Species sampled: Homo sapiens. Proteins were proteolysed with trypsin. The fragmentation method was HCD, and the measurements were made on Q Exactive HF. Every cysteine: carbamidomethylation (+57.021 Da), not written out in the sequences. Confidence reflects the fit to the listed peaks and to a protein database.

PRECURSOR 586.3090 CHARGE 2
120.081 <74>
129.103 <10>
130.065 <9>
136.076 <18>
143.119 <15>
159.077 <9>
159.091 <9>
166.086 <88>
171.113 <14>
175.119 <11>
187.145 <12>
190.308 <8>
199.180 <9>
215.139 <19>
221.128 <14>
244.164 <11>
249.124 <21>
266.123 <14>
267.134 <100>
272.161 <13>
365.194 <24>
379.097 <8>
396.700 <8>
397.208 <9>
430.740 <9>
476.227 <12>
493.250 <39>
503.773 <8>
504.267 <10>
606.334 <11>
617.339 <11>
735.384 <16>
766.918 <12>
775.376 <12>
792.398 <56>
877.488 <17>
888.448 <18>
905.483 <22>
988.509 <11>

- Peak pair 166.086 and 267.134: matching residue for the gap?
  The residue mass of threonine (T) is 101.048, which matches the gap of 101.048.

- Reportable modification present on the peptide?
  No modifications to list.

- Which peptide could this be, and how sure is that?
  1) LNHQLEGLTF - 0.99

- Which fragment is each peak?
  Imm-F	120.081
internal GL-CO	143.119
y1	166.086
internal GL	171.113
internal LT-CO	187.145
internal LT	215.139
y2-H2O	249.124
internal HQ	266.123
y2	267.134
internal GLT	272.161
b3	365.194
b7 2+	396.700
b4-NH3	476.227
b4	493.250
b9 2+	503.773
b5	606.334
b6	735.384
b7-NH3	775.376
b7	792.398
a8	877.488
b8-NH3	888.448
b8	905.483
b9-H2O	988.509

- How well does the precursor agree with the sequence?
  Computed m/z 586.3089, giving +0.1 ppm error.